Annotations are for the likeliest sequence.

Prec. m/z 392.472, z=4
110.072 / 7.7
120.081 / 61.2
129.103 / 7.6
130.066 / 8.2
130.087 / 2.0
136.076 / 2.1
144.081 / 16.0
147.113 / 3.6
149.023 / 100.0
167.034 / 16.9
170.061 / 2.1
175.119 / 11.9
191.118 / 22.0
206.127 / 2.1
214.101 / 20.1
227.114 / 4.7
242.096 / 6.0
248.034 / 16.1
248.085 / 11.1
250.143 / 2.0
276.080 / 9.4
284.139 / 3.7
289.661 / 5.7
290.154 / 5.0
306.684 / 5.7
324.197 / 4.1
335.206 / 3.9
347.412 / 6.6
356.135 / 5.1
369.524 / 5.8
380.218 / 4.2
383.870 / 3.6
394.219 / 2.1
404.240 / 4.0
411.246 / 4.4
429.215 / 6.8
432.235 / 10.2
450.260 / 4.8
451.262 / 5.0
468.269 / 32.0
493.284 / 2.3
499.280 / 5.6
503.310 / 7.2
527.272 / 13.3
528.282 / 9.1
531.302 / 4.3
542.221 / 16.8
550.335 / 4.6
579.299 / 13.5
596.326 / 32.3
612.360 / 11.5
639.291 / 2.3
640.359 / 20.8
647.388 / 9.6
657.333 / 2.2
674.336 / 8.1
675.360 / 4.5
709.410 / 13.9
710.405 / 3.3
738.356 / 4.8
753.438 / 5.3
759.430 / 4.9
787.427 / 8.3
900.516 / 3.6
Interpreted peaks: 175.119 = y1; 411.246 = y3; 206.127 = y3++; 468.269 = y4; 596.326 = y5; 709.410 = y6; 450.260 = y11+++; 499.280 = y12+++; 394.219 = y3-NH3; 579.299 = y5-NH3; 290.154 = y5-NH3++; 191.118 = a2; 527.272 = SRPW internal; 110.072 = imm H; 120.081 = imm F
Candidates:
1. AFSRPWLLQGHVR, probability 99%
Chemical formula: C73H111N23O16
Monoisotopic mass: 1565.8579 Da
Share of listed intensity explained: 35%
Cleavages seen: 7 of 12

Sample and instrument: The sample is from Homo sapiens. Conditions of this sample: method: label-free. Digest: trypsin. Fragmentation method: HCD.